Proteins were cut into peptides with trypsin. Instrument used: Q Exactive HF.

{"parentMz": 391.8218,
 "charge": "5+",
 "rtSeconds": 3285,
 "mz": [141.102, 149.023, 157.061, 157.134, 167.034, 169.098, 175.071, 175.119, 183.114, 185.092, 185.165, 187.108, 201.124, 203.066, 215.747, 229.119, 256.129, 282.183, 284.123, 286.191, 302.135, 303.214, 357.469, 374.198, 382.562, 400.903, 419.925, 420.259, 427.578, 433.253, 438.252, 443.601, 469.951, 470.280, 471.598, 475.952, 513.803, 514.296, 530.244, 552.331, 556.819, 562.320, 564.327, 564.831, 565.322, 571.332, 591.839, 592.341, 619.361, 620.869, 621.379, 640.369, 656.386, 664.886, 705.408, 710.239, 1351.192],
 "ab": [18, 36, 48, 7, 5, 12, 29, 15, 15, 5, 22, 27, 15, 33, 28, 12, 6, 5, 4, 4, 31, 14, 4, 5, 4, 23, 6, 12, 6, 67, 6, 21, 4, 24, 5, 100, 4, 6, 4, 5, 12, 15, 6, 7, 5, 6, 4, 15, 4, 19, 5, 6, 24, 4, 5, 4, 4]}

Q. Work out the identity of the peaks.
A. 303.214 y2; 419.925 y10 3+; 443.601 y11 3+; 475.952 y12 3+; 514.296 y13 3+; 203.066 b2; 302.135 b3; 530.244 b5; 286.191 y2-NH3; 564.327 y9-NH3 2+; 620.869 y10-NH3 2+; 656.386 y11-NH3 2+; 284.123 b3-H2O; 175.071 a2; 282.183 int. PAL; 564.831 y9-NH3 2+ isotope

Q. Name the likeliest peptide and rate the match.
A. {"SDVLDPALLRPGRFDRK": "99%"}

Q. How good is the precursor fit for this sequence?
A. The calculated m/z comes out at 391.8222, for an error of -1.1 ppm.

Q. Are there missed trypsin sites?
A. It contains 2, located after R13 and R16.